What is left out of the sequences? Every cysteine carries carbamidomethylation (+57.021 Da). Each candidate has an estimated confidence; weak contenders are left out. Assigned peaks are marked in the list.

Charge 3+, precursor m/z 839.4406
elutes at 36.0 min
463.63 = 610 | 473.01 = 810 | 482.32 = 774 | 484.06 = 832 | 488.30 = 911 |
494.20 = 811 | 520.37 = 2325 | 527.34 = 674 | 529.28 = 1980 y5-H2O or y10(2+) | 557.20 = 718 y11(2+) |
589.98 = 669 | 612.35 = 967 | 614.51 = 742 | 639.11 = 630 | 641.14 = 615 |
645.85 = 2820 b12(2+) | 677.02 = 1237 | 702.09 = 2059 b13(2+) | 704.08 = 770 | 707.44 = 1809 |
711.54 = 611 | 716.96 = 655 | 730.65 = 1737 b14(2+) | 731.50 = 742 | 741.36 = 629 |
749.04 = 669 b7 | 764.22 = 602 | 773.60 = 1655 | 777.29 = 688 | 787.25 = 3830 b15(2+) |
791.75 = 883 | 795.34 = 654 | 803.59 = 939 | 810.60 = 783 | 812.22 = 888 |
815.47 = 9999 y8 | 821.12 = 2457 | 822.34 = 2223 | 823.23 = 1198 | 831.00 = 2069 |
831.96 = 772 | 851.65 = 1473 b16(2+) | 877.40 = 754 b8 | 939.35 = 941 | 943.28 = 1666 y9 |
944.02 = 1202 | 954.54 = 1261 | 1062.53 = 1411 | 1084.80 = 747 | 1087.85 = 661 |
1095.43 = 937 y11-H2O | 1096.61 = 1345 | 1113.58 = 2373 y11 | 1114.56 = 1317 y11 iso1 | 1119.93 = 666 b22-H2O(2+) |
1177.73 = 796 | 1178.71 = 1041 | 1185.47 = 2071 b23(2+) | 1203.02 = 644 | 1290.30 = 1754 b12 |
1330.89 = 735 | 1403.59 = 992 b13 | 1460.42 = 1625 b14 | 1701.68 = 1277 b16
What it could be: {"VGLDSYNQDANIIGIQPNGSTVIK": "probable"}
PTMs: none | Calculated monoisotopic mass: 2515.2918 Da | Precursor error: +3.2 ppm | Intensity explained: 48% | Backbone bonds with an ion: 8 of 23 | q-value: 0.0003 | Source protein: Cellulosome-anchoring protein (ancA_4, A0A136WF80) | Measured neutral mass: 2515.300 Da | Order not fixed by the main ion series: V1-N7, D9-I12, P17-I23

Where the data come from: Species listed for the study: Acetobacterium wieringae and Anaerotignum neopropionicum DSM 3847. Sample conditions: strain: Acetobacterium wieringae strain JM + Anaerotignum neopropionicum DSM 3847; material: cell pellet; treatment: carbon monoxide with 20 mM acetate; medium: basal medium with 1 mM formate, 0.1 g/L yeast extract, 20 mM acetate, CO/N2/CO2 (50:30:20) headspace; time: day 4; extract: SDS lysate, in-gel trypsin digest; fraction: gel slice 1. The peptides come from proteins digested with trypsin. Acquisition: CID on LTQ Orbitrap. Fragments were measured at unit resolution, so match them within 0.5 m/z.